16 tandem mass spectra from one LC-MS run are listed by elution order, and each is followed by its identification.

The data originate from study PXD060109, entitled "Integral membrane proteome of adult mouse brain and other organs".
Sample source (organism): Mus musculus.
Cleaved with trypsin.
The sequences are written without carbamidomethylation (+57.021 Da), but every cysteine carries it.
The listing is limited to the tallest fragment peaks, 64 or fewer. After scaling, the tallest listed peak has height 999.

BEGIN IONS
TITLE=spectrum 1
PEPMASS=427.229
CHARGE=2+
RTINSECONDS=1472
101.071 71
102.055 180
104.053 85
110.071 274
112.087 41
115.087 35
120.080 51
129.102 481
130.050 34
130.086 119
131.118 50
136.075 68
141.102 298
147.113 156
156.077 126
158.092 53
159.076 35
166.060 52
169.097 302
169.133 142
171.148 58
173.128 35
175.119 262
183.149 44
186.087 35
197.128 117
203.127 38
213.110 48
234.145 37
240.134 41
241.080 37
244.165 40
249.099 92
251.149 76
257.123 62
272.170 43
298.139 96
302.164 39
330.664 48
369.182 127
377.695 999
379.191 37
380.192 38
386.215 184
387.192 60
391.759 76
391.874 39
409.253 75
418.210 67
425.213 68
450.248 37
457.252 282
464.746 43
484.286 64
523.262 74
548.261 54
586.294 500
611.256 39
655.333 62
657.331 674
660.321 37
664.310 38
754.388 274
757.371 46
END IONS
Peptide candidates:
1. VPAEAPNR [99%]
Matched peaks:
- immonium E, 102.055
- immonium R-NH3, 112.087
- int(PA-CO), 141.102
- y1-NH3, 158.092
- int(PA), 169.097
- a2, 169.133
- y1, 175.119
- b2, 197.128
- int(PAE), 298.139
- y7++, 377.695
- y3, 386.215
- y4, 457.252
- y5, 586.294
- y6, 657.331
- y7, 754.388

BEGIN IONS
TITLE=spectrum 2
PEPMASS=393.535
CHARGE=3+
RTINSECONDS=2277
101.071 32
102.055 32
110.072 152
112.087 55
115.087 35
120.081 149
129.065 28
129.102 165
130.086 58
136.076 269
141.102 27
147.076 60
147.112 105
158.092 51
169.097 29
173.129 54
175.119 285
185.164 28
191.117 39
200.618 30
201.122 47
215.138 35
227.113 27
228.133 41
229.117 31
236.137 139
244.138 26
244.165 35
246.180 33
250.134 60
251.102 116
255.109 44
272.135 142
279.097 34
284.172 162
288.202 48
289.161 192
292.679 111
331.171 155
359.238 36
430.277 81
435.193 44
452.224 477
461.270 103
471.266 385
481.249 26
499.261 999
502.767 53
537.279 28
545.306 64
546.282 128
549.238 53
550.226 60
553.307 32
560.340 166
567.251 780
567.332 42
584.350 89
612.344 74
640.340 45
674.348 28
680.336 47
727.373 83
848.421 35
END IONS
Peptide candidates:
1. SSRPAIDYNR [99%]
Matched peaks:
- immonium R-NH3, 112.087
- immonium Y, 136.076
- int(PA-CO), 141.102
- a2, 147.076
- y1-NH3, 158.092
- int(PA), 169.097
- y1, 175.119
- int(ID-CO), 201.122
- int(ID), 229.117
- int(SR), 244.138
- b5++, 250.134
- int(DY-CO), 251.102
- y2-NH3, 272.135
- int(DY), 279.097
- y2, 289.161
- b3, 331.171
- y3-NH3, 435.193
- y3, 452.224
- a5, 471.266
- b5-H2O, 481.249
- b5, 499.261
- y8++, 502.767
- y9-H2O++, 537.279
- y9++, 546.282
- y4-H2O, 549.238
- y4-NH3, 550.226
- y4, 567.251
- a6, 584.350
- b6, 612.344
- y5, 680.336
- b7, 727.373
- y7, 848.421

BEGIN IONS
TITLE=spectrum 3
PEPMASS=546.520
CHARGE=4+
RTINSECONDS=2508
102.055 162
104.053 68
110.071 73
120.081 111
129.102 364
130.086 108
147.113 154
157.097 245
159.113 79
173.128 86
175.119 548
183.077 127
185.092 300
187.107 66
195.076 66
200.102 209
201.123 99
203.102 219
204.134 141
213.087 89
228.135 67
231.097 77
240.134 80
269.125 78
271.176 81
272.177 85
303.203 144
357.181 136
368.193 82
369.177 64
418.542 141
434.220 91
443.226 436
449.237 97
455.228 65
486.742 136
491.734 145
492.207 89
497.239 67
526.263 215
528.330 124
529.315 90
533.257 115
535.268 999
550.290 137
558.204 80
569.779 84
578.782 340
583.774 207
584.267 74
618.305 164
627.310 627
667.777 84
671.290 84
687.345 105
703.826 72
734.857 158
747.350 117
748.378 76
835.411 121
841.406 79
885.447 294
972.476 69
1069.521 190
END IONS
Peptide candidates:
1. AQSVSLEGSAPSPSPTHTHHR [99%]
Matched peaks:
- immonium E, 102.055
- immonium H, 110.071
- int(PS-CO), 157.097
- int(SV-CO), 159.113
- int(SL-CO), 173.128
- y1, 175.119
- b2-NH3, 183.077
- int(PS), 185.092
- int(SV), 187.107
- b2, 200.102
- int(SL), 201.123
- b3-H2O, 269.125
- y9+++, 357.181
- b4-H2O, 368.193
- b4-NH3, 369.177
- y11+++, 418.542
- y7-H2O++, 434.220
- y7++, 443.226
- y3, 449.237
- b5-H2O, 455.228
- y8++, 486.742
- y9-H2O++, 526.263
- y15+++, 533.257
- y9++, 535.268
- y4, 550.290
- y10-H2O++, 569.779
- y10++, 578.782
- y11-H2O++, 618.305
- y11++, 627.310
- y5, 687.345
- y14++, 734.857
- b9-H2O, 841.406
- y7, 885.447
- y8, 972.476
- y9, 1069.521

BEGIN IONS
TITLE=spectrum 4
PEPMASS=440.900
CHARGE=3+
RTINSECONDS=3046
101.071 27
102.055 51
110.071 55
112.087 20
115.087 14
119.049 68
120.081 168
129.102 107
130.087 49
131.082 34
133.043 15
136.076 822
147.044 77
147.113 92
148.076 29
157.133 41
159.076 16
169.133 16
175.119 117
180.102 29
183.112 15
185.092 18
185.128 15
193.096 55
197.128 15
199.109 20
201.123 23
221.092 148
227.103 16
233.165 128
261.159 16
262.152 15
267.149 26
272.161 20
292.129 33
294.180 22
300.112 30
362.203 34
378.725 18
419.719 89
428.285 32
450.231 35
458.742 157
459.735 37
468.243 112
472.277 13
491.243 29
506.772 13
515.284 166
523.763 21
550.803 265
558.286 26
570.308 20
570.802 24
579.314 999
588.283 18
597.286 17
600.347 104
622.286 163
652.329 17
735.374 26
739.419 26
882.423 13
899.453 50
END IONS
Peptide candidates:
1. YGAICRPLQSR [99%]
Matched peaks:
- immonium Q, 101.071
- immonium R-NH3, 112.087
- immonium C(cam), 133.043
- immonium Y, 136.076
- int(AI-CO), 157.133
- y1, 175.119
- int(AI), 185.128
- a2, 193.096
- b2, 221.092
- y2, 262.152
- b3, 292.129
- y6++, 378.725
- y7-NH3++, 450.231
- y7++, 458.742
- y8-NH3++, 506.772
- y8++, 515.284
- y9++, 550.803
- y10-H2O++, 570.308
- y10-NH3++, 570.802
- y10++, 579.314
- y5, 600.347
- y6-NH3, 739.419
- y7-NH3, 899.453

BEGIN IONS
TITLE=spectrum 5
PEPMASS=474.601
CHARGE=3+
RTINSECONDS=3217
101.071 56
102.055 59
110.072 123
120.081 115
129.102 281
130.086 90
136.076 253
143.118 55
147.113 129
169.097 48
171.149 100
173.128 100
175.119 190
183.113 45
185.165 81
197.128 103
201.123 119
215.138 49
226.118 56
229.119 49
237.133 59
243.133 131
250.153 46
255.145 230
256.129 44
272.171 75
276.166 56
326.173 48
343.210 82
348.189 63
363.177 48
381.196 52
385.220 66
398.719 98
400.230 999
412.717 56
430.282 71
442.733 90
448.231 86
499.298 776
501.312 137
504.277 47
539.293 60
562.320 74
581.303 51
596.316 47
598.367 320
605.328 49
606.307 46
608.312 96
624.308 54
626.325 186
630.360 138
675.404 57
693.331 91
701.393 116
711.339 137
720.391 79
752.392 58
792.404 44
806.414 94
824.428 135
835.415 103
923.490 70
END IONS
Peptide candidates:
1. DKHGSVSIVVGAPR [99%]
Matched peaks:
- immonium H, 110.072
- int(AP), 169.097
- int(SI-CO), 173.128
- y1, 175.119
- int(SI-H2O), 183.113
- int(SI), 201.123
- b2-H2O, 226.118
- y5++, 250.153
- y2-NH3, 255.145
- y2, 272.171
- y3, 343.210
- b3-H2O, 363.177
- y4, 400.230
- b8++, 412.717
- y5, 499.298
- a6, 596.316
- y6, 598.367
- b6-H2O, 606.307
- b6, 624.308
- b7-H2O, 693.331
- b7, 711.339
- b8-H2O, 806.414
- b8, 824.428
- b9, 923.490
Probable second peptide in the scan: RVEPGSPAEAAALR, charge 3, m/z 475.26; its peaks: b3 385.220, y5 501.312, b5 539.293, b6 626.325, y6 630.360, y7 701.393

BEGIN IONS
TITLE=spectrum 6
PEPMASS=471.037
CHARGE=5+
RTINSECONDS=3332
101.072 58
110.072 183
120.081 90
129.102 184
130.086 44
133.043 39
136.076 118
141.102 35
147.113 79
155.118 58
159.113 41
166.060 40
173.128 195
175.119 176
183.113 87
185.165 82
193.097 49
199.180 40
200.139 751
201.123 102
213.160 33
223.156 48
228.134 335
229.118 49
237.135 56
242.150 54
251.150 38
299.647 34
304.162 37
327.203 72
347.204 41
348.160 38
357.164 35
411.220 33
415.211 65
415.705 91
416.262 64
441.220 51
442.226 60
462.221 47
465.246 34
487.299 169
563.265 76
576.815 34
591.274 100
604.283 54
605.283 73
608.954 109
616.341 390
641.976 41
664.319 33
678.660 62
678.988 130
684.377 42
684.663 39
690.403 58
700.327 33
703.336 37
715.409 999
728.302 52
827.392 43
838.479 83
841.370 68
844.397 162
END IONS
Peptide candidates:
1. VSLQVHPDRVEEDQKEDATR [90%]
Matched peaks:
- immonium Q, 101.072
- immonium H, 110.072
- a2, 159.113
- y1, 175.119
- y3, 347.204
- b4-NH3, 411.220
- y7-H2O++, 415.211
- y7-NH3++, 415.705
- y14+++, 563.265
- y5, 591.274
- y15+++, 608.954
- y16+++, 641.976
- y17+++, 684.663
- y14++, 844.397

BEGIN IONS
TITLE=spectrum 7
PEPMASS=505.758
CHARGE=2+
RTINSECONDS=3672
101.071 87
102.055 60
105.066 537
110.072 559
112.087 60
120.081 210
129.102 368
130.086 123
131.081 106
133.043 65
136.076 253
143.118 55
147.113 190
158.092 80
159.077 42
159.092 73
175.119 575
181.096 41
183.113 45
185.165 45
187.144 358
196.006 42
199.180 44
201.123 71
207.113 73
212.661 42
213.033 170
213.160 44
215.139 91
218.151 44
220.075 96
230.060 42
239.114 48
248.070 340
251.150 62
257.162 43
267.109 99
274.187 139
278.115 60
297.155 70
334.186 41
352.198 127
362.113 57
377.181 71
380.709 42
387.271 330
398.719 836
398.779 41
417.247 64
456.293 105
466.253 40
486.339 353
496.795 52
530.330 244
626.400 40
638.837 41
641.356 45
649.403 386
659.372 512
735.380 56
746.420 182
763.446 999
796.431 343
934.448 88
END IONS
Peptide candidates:
1. SCNYVLVR [99%]
Matched peaks:
- immonium R-NH3, 112.087
- immonium C(cam), 133.043
- immonium Y, 136.076
- y1-NH3, 158.092
- y1, 175.119
- a2, 220.075
- b2-H2O, 230.060
- b2, 248.070
- y2-NH3, 257.162
- y2, 274.187
- b3, 362.113
- int(NYV), 377.181
- y3, 387.271
- y4, 486.339
- y5, 649.403
- y6-NH3, 746.420
- y6, 763.446
Probable second peptide in the scan: TLHELLER, charge 2, m/z 505.79; its peaks: b2 215.139, b3 352.198, y3 417.247, y4 530.330, y5 659.372, y6 796.431

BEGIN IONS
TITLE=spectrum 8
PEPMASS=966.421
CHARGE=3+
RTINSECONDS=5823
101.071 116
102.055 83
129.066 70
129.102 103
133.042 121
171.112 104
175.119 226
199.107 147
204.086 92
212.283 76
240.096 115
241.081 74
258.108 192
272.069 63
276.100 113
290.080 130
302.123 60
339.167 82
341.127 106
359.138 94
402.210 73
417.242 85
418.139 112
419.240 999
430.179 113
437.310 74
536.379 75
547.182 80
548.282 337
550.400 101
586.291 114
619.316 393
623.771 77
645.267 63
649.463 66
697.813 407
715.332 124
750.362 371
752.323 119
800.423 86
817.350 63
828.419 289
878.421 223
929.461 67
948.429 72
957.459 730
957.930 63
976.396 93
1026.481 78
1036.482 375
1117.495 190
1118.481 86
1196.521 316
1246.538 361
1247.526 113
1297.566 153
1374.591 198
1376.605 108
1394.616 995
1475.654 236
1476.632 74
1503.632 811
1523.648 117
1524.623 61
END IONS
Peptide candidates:
1. DSNIRELECEQEPTCASQMAEPFR [99%]
Matched peaks:
- immonium Q, 101.071
- immonium E, 102.055
- immonium C(cam), 133.042
- int(PT-CO), 171.112
- y1, 175.119
- int(PT), 199.107
- int(EQ-H2O), 240.096
- int(EQ), 258.108
- int(EC-H2O), 272.069
- int(EC), 290.080
- int(PTC-H2O), 341.127
- int(PTC), 359.138
- y3-NH3, 402.210
- int(CEQ), 418.139
- y3, 419.240
- int(ECEQ), 547.182
- y4, 548.282
- b5, 586.291
- y5, 619.316
- b10++, 623.771
- int(PTCASQ), 645.267
- y12++, 697.813
- b6, 715.332
- y6, 750.362
- b12++, 752.323
- a7, 800.423
- y14-H2O++, 817.350
- b7, 828.419
- y7, 878.421
- y8-NH3, 948.429
- b8, 957.459
- y9, 1036.482
- b9, 1117.495
- y10, 1196.521
- b10, 1246.538
- y11, 1297.566
- b11, 1374.591
- y12-H2O, 1376.605
- y12, 1394.616
- b12, 1503.632
- y13, 1523.648

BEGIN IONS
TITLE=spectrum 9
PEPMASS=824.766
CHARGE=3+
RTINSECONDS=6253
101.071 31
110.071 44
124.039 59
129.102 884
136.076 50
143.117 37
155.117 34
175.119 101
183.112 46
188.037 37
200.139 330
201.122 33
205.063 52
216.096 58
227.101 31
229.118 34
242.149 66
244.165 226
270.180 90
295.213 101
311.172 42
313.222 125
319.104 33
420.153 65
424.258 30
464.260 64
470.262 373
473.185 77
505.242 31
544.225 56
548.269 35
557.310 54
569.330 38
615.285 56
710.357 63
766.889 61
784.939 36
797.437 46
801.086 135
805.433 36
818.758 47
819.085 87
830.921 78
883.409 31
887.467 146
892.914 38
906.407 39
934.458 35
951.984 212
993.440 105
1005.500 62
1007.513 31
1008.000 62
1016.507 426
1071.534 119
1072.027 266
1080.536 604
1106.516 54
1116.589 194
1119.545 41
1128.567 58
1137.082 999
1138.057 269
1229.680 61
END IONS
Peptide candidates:
1. AKLQEEIQLREEAENNLAAFR [99%]
Matched peaks:
- immonium Q, 101.071
- y1, 175.119
- b2-NH3, 183.112
- b2, 200.139
- int(LQ), 242.149
- b3-H2O, 295.213
- b3, 313.222
- b4-NH3, 424.258
- y4, 464.260
- y12++, 710.357
- y13++, 766.889
- y20+++, 801.086
- y7, 805.433
- prec-H2O+++, 818.758
- prec-NH3+++, 819.085
- y14++, 830.921
- y15++, 887.467
- y8, 934.458
- y16++, 951.984
- y9, 1005.500
- y17-H2O++, 1007.513
- y17-NH3++, 1008.000
- y17++, 1016.507
- y18-H2O++, 1071.534
- y18-NH3++, 1072.027
- y18++, 1080.536
- y19-NH3++, 1128.567
- y19++, 1137.082

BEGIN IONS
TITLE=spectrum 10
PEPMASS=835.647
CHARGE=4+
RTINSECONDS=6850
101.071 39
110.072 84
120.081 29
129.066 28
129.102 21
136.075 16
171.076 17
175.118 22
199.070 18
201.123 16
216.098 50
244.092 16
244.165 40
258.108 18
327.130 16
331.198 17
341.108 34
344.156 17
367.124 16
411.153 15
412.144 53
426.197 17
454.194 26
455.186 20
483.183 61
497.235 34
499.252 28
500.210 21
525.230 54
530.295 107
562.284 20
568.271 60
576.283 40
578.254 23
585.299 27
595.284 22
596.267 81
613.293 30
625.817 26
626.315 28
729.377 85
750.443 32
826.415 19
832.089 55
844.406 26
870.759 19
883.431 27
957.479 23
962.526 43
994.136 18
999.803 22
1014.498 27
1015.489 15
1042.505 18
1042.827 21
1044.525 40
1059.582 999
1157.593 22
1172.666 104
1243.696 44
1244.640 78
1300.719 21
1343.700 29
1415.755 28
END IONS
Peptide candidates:
1. TNQEEEDPGARDEAGLFHVSLSLDPETASPK [90%]
Matched peaks:
- immonium Q, 101.071
- immonium H, 110.072
- immonium F, 120.081
- y1-H2O, 129.102
- b2-NH3, 199.070
- b2, 216.098
- y2, 244.165
- int(EAG), 258.108
- b3-NH3, 327.130
- y3, 331.198
- b3, 344.156
- b4-H2O, 455.186
- y7, 729.377
- y24+++, 832.089
- y8, 844.406
- y9, 957.479
- y10, 1044.525
- y11, 1157.593
- y12, 1244.640
- y13, 1343.700

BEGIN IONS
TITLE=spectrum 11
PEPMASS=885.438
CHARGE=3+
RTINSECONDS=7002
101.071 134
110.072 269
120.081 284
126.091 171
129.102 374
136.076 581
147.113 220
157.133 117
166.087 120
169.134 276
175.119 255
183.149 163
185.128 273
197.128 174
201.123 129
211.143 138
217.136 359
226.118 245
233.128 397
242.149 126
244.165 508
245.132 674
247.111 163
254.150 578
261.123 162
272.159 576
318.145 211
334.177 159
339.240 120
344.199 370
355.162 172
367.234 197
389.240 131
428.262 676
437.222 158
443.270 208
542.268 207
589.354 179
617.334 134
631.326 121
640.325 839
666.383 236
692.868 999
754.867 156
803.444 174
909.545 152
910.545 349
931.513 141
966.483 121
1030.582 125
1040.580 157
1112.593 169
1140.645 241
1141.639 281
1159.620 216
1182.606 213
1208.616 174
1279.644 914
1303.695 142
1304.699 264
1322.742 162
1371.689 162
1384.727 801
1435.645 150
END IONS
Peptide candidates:
1. LMVVIQCTVDSEPPAEMVLSHNGK [90%]
Matched peaks:
- immonium Q, 101.071
- immonium H, 110.072
- y1-H2O, 129.102
- y1, 147.113
- a2, 217.136
- b2, 245.132
- b3, 344.199
- b4, 443.270
- y5, 542.268
- y12-H2O++, 631.326
- y12++, 640.325
- y11, 1182.606
- y12, 1279.644

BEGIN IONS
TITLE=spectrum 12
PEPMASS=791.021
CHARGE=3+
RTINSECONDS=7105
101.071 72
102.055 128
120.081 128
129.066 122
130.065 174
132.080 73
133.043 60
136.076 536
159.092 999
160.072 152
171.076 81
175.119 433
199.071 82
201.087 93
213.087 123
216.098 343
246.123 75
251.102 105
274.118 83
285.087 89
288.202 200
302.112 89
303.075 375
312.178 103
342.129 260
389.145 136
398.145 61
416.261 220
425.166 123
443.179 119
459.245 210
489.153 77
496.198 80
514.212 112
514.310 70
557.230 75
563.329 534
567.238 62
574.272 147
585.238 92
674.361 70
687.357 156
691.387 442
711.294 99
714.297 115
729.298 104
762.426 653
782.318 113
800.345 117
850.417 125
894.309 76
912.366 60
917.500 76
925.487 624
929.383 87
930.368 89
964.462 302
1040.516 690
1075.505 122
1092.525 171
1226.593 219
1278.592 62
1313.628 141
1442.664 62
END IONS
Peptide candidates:
1. TNPDETAAEESWDYAQFQLR [99%]
Matched peaks:
- immonium Q, 101.071
- immonium E, 102.055
- immonium F, 120.081
- immonium Y, 136.076
- immonium W, 159.092
- y1, 175.119
- b2-NH3, 199.071
- int(AE), 201.087
- int(PD), 213.087
- b2, 216.098
- int(SW-CO), 246.123
- int(SW), 274.118
- y2, 288.202
- int(WD), 302.112
- int(PDE), 342.129
- int(SWD), 389.145
- y3, 416.261
- int(PDET), 443.179
- int(PDETA), 514.212
- y4, 563.329
- y5-NH3, 674.361
- y5, 691.387
- b7-H2O, 711.294
- b7, 729.298
- y6, 762.426
- b8, 800.345
- y7, 925.487
- b9, 929.383
- y8, 1040.516
- y9, 1226.593
- y10, 1313.628
- y11, 1442.664

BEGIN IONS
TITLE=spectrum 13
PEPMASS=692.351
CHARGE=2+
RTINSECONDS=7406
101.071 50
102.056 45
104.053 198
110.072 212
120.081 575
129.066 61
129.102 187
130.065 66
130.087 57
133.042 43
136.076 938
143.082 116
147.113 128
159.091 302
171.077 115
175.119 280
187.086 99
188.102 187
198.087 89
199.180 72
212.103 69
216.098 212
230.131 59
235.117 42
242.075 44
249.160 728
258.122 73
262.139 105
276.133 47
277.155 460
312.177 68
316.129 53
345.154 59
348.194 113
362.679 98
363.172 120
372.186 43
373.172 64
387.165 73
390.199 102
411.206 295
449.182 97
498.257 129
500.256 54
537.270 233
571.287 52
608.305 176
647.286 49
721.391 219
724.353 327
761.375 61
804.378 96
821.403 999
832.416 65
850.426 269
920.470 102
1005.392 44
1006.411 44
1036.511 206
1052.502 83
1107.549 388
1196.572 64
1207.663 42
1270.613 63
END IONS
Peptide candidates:
1. LYAWELAFQDK [99%]
Matched peaks:
- immonium Q, 101.071
- immonium E, 102.056
- immonium F, 120.081
- y1-H2O, 129.102
- y1-NH3, 130.087
- immonium Y, 136.076
- y1, 147.113
- immonium W, 159.091
- int(AW-CO), 230.131
- a2, 249.160
- int(AW), 258.122
- y2, 262.139
- int(FQ), 276.133
- b2, 277.155
- int(WE), 316.129
- b3, 348.194
- y3-H2O, 372.186
- y3-NH3, 373.172
- int(AWE), 387.165
- y3, 390.199
- y4, 537.270
- y5, 608.305
- y6, 721.391
- y7-H2O, 832.416
- y7, 850.426
- y8, 1036.511
- y9, 1107.549
- y10, 1270.613
Probable second peptide in the scan: NTFWDVDGSMVPPEWHR, charge 3, m/z 691.65; its peaks: y1 175.119, b2 216.098, y2 312.177, y3 498.257, y5 724.353, y6 821.403, y7 920.470

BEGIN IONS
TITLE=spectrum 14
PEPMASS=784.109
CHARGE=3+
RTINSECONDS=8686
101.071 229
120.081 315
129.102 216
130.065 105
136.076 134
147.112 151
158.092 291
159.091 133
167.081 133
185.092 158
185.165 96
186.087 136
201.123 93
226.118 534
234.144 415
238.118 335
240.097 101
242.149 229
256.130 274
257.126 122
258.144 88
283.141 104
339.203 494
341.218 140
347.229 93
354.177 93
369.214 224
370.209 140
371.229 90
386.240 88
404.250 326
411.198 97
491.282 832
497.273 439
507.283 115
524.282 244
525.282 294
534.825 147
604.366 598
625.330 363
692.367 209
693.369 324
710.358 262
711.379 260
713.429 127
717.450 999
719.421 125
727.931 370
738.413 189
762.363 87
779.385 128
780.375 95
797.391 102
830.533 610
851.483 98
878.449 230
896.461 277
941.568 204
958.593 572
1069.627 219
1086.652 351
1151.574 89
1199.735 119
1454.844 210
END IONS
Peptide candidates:
1. NAPQLWSVPSALQQILISGLSK [99%]
Matched peaks:
- immonium Q, 101.071
- y1-H2O, 129.102
- y1, 147.112
- a2, 158.092
- immonium W, 159.091
- int(PS-H2O), 167.081
- int(PS), 185.092
- b2, 186.087
- int(IS), 201.123
- int(PQ), 226.118
- y2, 234.144
- int(PSA-H2O), 238.118
- int(QL), 242.149
- int(PSA), 256.130
- int(QQ), 257.126
- int(ISG), 258.144
- b3, 283.141
- int(PQL), 339.203
- y3, 347.229
- int(PSAL), 369.214
- int(LQQ), 370.209
- int(LISG), 371.229
- y4-H2O, 386.240
- y4, 404.250
- b4, 411.198
- y5, 491.282
- int(PSALQ), 497.273
- b5, 524.282
- int(PQLW), 525.282
- y10-H2O++, 534.825
- y6, 604.366
- int(PSALQQ), 625.330
- b6, 710.358
- int(PQLWSV), 711.379
- y7, 717.450
- y14-NH3++, 719.421
- y14++, 727.931
- b7-H2O, 779.385
- b7, 797.391
- y8, 830.533
- b8-H2O, 878.449
- b8, 896.461
- y9-NH3, 941.568
- y9, 958.593
- y10-NH3, 1069.627
- y10, 1086.652
- b11, 1151.574
- y11, 1199.735
- y14, 1454.844

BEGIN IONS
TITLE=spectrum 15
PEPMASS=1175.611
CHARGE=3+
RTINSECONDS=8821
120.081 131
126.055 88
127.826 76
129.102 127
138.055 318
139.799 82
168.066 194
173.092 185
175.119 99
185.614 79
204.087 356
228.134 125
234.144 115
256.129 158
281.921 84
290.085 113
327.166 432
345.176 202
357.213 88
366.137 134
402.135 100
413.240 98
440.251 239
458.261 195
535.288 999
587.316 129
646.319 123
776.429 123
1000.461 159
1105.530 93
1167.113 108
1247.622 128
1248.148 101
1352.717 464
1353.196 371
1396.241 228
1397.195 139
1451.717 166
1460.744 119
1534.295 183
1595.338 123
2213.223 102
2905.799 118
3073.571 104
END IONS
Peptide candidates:
1. TATALFESPLSATVQDALQSFLKAEELQPGFSK [90%]
Matched peaks:
- immonium F, 120.081
- y1-H2O, 129.102
- b2, 173.092
- int(VQ), 228.134
- y2, 234.144
- b3-H2O, 256.129
- b4-H2O, 327.166
- b4, 345.176
- int(ATAL), 357.213
- b5-H2O, 440.251
- b5, 458.261
- y5, 535.288
- b6-H2O, 587.316
- y6-NH3, 646.319
- y7, 776.429
- y25++, 1352.717
- y26++, 1396.241
- y27++, 1460.744
- y28++, 1534.295

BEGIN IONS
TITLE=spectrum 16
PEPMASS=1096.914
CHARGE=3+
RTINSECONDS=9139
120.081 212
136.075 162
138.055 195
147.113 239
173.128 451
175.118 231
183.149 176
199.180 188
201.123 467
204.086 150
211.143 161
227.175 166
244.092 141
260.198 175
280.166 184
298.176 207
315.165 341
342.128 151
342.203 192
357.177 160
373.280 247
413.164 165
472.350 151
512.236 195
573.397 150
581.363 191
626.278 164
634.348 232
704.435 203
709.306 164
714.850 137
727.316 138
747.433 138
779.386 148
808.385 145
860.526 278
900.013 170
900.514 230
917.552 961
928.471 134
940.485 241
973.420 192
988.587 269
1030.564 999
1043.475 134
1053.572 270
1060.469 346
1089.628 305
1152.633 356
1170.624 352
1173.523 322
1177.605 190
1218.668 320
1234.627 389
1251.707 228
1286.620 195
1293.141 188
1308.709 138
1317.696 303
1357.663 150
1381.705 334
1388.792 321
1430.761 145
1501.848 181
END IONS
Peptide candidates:
1. GSGFHLDLLLVVGMGGVAALFGM[Oxidation]PWLSATTVR [90%]
Matched peaks:
- immonium F, 120.081
- y1, 175.118
- int(LDL), 342.203
- y6, 634.348
- y7, 747.433
- b9, 940.485
- y9, 1030.564
- b10, 1053.572
- b11, 1152.633
- y11-CH4SO, 1170.624
- y10, 1177.605
- y11, 1234.627
- b12, 1251.707
- b13, 1308.709
- y12-CH4SO, 1317.696
- y12, 1381.705